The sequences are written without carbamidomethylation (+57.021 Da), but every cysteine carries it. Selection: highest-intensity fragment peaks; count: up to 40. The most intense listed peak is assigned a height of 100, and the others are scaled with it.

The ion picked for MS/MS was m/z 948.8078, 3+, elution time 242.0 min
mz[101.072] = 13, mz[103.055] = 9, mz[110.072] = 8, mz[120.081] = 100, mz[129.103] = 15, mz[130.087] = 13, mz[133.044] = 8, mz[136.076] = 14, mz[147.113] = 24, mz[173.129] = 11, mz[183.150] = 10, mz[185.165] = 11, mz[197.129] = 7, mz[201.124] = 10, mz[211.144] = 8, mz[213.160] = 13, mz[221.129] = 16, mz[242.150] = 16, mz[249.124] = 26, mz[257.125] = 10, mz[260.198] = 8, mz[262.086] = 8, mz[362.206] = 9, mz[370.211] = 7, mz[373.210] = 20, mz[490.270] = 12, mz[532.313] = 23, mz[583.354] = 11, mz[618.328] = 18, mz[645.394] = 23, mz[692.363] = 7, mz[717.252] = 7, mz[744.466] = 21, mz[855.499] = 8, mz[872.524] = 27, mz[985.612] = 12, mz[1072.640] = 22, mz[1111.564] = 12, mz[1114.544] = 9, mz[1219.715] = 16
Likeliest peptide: TFLQQPSGNMDDSGFFSIQVISNALK, secure, 99%
Mods: none | Calculated mass: 2843.3800 Da | Error: +7.6 ppm | Matched intensity: 78% | Protein: Ataxin-3 (ATXN3, P54252) | Location: 60-85 | Organism: Homo sapiens | Neutral mass: 2843.402 Da | Stretches of unproven order: T1-F2, P6-F15, S22-A24
Assigned peaks:
101.072: immonium Q
120.081: immonium F
129.103: y1-H2O
130.087: y1-NH3
147.113: y1
173.129: SI-CO internal
185.165: VI-CO internal
201.124: SI internal
213.160: VI internal
221.129: a2
242.150: LQ internal
249.124: b2
257.125: QQ internal
260.198: y2
362.206: b3
370.211: LQQ internal
490.270: b4
532.313: y5
618.328: b5
645.394: y6
744.466: y7
855.499: y8-NH3
872.524: y8
985.612: y9
1072.640: y10
1219.715: y11

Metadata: organism=Homo sapiens. Conditions of this sample: material: cell line; strain: TOV112D. Proteins were proteolysed with trypsin. Ion dissociation was performed by HCD.